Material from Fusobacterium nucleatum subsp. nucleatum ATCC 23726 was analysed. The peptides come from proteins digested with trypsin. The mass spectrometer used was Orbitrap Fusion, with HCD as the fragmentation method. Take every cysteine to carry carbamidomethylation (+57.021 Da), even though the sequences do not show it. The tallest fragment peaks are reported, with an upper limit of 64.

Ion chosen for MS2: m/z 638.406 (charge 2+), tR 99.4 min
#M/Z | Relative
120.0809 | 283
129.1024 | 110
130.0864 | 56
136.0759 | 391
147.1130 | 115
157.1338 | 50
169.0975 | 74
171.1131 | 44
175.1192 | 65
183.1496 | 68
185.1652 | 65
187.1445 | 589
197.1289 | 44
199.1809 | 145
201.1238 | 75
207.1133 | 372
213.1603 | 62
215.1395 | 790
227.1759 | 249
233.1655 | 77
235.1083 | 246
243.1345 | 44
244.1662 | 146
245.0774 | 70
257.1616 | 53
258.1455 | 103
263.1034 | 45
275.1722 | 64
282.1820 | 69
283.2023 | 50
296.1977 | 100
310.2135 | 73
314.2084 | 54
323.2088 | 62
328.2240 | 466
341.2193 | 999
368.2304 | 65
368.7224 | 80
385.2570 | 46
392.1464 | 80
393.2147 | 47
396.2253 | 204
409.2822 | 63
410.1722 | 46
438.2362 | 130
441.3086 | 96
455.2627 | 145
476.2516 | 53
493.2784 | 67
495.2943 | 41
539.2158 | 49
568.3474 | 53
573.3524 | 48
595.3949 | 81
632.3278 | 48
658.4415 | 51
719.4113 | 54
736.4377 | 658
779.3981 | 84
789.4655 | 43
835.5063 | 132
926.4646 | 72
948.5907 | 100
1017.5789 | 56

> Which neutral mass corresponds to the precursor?
A neutral mass of 1274.797 Da follows from (m/z − 1.00728) × 2.

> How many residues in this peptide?
Residue count: 12.

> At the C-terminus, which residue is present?
That is lysine (K).

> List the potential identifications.
TLILVPALNPPK [high]

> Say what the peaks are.
341.2193 is y3, 215.1395 is b2, 736.4377 is y7, 187.1445 is a2, 328.2240 is b3, 227.1759 is int. LI, 396.2253 is int. PALN, 244.1662 is y2, 199.1809 is int. LI-CO, 455.2627 is y4, 835.5063 is y8, 438.2362 is y4-NH3, 147.1130 is y1, 129.1024 is y1-H2O, 948.5907 is y9, 441.3086 is b4, 368.7224 is y7 2+, 169.0975 is int. PA, 310.2135 is b3-H2O, 282.1820 is int. PAL, 493.2784 is int. PALNP, 185.1652 is int. LV-CO, 213.1603 is int. LV, 323.2088 is y3-H2O, 130.0864 is y1-NH3, 719.4113 is y7-NH3, 568.3474 is y5, 197.1289 is b2-H2O